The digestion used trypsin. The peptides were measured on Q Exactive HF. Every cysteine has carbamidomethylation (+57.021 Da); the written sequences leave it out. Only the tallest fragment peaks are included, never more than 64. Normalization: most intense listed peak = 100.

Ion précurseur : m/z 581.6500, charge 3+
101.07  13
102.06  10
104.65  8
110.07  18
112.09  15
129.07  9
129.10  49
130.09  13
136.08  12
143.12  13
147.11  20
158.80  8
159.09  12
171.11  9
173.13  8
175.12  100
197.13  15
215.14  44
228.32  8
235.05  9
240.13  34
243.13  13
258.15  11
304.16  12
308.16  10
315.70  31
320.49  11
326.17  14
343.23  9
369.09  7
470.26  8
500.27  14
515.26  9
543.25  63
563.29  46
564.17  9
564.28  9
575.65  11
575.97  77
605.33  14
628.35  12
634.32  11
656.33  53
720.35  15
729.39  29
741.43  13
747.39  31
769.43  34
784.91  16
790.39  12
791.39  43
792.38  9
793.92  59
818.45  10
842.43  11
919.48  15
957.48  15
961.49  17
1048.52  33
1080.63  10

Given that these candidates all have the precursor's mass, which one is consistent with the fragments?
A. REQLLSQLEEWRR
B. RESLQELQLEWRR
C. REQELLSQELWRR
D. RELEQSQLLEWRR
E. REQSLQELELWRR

Option: C; peptide: REQELLSQELWRR. b and y ions that find a matching peak: 4 for A, 4 for B, 8 for C, 5 for D and 5 for E.

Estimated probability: 99%
Ion assignments:
* 175.12 = y1
* 315.70 = y4++
* 729.39 = y11++
* 793.92 = y12++
* 543.25 = b4
* 656.33 = b5
* 769.43 = b6
* 784.91 = b12++
* 500.27 = y3-NH3
* 957.48 = y7-NH3
* 515.26 = a4
* 628.35 = a5
* 741.43 = a6
* 575.65 = precursor-H2O+++
* 575.97 = precursor-NH3+++
* 215.14 = int(EL-CO)
* 243.13 = int(EL)
* 101.07 = imm. Q
* 102.06 = imm. E
* 112.09 = imm. R-NH3
* 159.09 = imm. W